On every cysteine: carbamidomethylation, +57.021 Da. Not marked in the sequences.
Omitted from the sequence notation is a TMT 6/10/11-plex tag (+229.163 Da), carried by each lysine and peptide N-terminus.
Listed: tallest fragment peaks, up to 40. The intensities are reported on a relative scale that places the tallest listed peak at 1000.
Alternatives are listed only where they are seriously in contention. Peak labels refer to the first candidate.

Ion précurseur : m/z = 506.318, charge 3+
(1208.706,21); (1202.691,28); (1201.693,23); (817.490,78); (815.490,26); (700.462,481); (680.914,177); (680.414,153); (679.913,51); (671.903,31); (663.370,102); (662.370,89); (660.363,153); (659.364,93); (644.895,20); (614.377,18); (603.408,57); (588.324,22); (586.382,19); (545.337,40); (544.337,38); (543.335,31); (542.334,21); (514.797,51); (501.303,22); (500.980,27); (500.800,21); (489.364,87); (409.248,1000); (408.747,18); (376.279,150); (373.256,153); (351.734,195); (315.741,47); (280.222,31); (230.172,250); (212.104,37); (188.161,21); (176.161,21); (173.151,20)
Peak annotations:
ion	m/z
y1+ +K	376.279
y2+ +L	489.364
y3+ +N	603.408
y4+ +P	700.462
y5+ +D	815.490
b2++ +KD	351.734
b3+ +D	817.490
b3++	409.248
b5++ +PN	514.797
y3-NH3+	586.382
int. PN	212.104
cleaved tag	230.172
Call: KDDPNLK
Est. probability: 0.99
Other possibilities: none in contention
Modifications: only the fixed ones
Formula: C59[13C]12H120N13[15N]3O19
Calculated monoisotopic mass: 1515.9229 Da
Explained intensity: 62%
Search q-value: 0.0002
Source protein: Lipoprotein (Dhaf_1485, B8FP12)
Organism: Desulfitobacterium hafniense
Stretches of unproven order: K1-D2

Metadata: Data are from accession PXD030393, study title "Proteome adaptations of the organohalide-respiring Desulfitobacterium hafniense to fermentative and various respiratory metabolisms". In terms of species, the sample is from Desulfitobacterium hafniense DCB-2. Conditions of this sample: strain: DCB-2; material: cells; extract: OFF-Gel peptide fraction; fraction: 07. The digesting enzyme was trypsin. Acquisition details: instrument Orbitrap Fusion Lumos, fragmentation HCD.